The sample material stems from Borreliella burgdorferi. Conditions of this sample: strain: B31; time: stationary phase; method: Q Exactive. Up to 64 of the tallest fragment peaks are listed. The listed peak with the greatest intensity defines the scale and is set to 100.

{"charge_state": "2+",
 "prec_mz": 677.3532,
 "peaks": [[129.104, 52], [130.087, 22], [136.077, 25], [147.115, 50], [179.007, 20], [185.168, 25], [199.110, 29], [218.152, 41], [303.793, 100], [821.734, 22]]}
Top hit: unidentified